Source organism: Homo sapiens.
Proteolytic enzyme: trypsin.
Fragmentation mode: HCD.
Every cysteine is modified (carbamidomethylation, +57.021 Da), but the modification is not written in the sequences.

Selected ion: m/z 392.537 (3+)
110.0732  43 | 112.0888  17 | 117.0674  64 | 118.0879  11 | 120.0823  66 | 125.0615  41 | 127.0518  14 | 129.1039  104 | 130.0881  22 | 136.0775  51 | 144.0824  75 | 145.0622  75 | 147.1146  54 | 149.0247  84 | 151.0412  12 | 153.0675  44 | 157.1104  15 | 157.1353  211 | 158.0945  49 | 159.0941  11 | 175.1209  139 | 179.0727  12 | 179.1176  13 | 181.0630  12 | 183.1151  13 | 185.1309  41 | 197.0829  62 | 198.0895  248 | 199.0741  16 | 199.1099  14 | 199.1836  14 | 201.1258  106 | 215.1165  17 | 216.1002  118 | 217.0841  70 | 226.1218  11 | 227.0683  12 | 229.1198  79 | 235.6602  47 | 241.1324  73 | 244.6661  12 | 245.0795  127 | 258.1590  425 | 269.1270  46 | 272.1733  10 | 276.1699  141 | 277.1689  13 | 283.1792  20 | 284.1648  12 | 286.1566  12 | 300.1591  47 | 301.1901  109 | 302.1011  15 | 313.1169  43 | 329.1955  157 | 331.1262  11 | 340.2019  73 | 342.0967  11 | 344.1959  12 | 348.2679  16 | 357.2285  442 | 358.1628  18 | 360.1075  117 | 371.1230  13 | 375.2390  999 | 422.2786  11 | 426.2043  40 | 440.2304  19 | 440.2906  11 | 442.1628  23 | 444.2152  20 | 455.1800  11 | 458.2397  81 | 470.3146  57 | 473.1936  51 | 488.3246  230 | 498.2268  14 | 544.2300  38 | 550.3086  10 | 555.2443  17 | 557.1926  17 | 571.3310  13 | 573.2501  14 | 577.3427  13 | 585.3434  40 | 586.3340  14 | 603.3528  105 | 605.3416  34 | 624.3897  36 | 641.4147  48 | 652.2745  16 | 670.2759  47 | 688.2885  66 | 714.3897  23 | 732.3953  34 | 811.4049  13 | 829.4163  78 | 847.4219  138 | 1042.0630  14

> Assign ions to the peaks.
y1 = 175.1209; y2 = 276.1699; y3 = 375.2390; y4 = 488.3246; y4^2 = 244.6661; y5 = 603.3528; y6 = 732.3953; y7 = 847.4219; b2 = 145.0622; b3 = 216.1002; b5 = 444.2152; b7 = 688.2885; y1-H2O = 157.1104; y1-NH3 = 158.0945; y2-H2O = 258.1590; y3-H2O = 357.2285; y3-H2O^2 = 179.1176; y4-H2O = 470.3146; y4-H2O^2 = 235.6602; y5-H2O = 585.3434; y6-H2O = 714.3897; y7-H2O = 829.4163; b2-H2O = 127.0518; b3-H2O = 198.0895; b5-H2O = 426.2043; b6-H2O = 555.2443; b7-H2O = 670.2759; a2 = 117.0674; internal-AI-CO = 157.1353; internal-VT-H2O = 183.1151; internal-AI = 185.1309; internal-VT = 201.1258; internal-DE-CO = 217.0841; internal-DE-H2O = 227.0683; internal-ID = 229.1198; internal-DE = 245.0795; internal-AID = 300.1591; internal-DED-H2O = 342.0967; internal-IDE = 358.1628; internal-DED = 360.1075; internal-IDED = 473.1936; imm. R-NH3 = 112.0888

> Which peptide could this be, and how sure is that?
GSAIDEDIVTR
Posterior probability: 99%

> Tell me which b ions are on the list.
b2, b3, b5 and b7.

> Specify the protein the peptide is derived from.
Torsin-1B (TOR1B, O14657), residues 296 to 306.

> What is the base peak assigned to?
The identity of the m/z 375.2390 peak is y3: the last 3 residues (VTR), charge 1+.